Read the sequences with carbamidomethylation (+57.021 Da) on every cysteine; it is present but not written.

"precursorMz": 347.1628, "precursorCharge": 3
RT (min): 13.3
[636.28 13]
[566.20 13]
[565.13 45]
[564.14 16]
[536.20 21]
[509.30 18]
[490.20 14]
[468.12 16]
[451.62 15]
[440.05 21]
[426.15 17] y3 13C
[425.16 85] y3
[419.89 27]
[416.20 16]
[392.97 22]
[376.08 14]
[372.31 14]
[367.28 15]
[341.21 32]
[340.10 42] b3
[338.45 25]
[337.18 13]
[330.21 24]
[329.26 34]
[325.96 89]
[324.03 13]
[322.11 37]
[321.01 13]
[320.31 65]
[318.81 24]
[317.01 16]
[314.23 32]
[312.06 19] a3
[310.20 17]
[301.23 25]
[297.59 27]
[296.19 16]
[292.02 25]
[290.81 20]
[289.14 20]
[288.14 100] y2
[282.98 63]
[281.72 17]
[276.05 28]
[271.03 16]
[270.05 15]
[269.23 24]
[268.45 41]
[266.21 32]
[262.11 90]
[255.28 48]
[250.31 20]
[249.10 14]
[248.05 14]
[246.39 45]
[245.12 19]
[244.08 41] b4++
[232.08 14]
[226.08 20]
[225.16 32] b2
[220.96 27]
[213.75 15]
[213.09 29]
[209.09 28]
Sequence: HSDM(ox)QHIR
Certainty: 0.99
Modifications: oxidation on M4
Explained intensity: 19%
Cleavages seen: 5 of 7
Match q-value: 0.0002
Protein's organism: Bacillus subtilis
Measured neutral mass: 1038.467 Da
Residues the ladder does not order: H1-S2, I7-R8

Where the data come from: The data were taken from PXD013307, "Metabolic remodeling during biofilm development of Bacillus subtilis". Sample species: Bacillus subtilis subsp. subtilis NCIB 3610 = ATCC 6051 = DSM 10. Sample conditions: strain: NCIB 3610; material: pellicle biofilm cells; time: 32 h. Peptides were produced with trypsin as the protease. Note that fragmentation was by HCD. The fragment scans are low resolution (about ±0.5 m/z).